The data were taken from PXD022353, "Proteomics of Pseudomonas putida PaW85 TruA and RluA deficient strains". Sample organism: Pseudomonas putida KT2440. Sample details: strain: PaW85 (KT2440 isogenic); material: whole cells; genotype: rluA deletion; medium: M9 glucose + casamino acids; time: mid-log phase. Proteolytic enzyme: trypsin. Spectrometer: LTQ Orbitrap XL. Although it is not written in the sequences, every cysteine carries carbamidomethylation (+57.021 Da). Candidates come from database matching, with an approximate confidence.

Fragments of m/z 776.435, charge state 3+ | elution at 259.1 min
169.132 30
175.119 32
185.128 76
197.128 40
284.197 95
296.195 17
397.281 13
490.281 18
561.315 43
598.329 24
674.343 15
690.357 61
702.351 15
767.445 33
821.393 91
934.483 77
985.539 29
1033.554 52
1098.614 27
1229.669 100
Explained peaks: 175.119 is y1 | 490.281 is y4 | 561.315 is y5 | 690.357 is y6 | 821.393 is y7 | 934.483 is y8 | 1033.554 is y9 | 1229.669 is y11 | 185.128 is b2 | 284.197 is b3 | 397.281 is b4 | 985.539 is b10 | 1098.614 is b11 | 169.132 is internal PV-CO | 197.128 is internal PV | 296.195 is internal PVV
Proposed peptide: ALVLPSFAEGLPVVIMEAMALR
How sure: confident
Close rivals: n/a
Chemical formula: C107H179N25O28S2 | Share of listed intensity explained: 90% | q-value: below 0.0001 | From protein: Glycosyl transferase, group 1 family protein (PP_3139, Q88I62) | Position in protein: 300-321 | Neutral mass: 2326.283 Da | Stretches of unproven order: A1-L2, P5-G10, P12-V13, M19-L21